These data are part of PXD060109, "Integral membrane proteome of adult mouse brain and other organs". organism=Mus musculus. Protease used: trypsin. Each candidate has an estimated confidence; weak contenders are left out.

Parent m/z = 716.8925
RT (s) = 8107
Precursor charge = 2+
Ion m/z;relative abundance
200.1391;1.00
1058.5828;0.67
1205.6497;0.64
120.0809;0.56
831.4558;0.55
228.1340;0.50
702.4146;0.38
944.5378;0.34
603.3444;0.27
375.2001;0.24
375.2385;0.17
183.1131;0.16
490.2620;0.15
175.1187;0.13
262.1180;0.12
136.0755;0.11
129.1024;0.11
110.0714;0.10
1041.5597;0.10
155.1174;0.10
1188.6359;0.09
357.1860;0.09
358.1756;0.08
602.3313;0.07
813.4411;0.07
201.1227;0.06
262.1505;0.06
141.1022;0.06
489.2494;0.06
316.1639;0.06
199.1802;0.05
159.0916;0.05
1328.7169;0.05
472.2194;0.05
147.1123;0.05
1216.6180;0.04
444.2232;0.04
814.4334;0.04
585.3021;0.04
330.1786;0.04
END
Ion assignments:
  175.1187 y1 +R
  262.1505 y2 +S
  375.2385 y3 +I
  490.2620 y4 +D
  603.3444 y5 +L
  702.4146 y6 +V
  831.4558 y7 +E
  944.5378 y8 +L
  1058.5828 y9 +N
  1205.6497 y10 +F
  228.1340 b2 +NL
  375.2001 b3 +F
  489.2494 b4 +N
  602.3313 b5 +L
  813.4411 y7-H2O
  814.4334 y7-NH3
  1041.5597 y9-NH3
  358.1756 b3-NH3
  472.2194 b4-NH3
  585.3021 b5-NH3
  200.1391 a2
  183.1131 internal-IS-H2O
  201.1227 internal-IS
  262.1180 internal-FN
  120.0809 imm F
Top hit: NLFNLEVLDISR (99%)
Molecular formula: C64H105N17O20
Calculated monoisotopic mass: 1431.7722 Da
Intensity explained: 86%
Bonds covered: 10 of 11
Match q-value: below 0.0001
Source protein: Toll-like receptor 7 (Tlr7, P58681)
Protein's organism: Mus musculus
Measured neutral mass: 1431.770 Da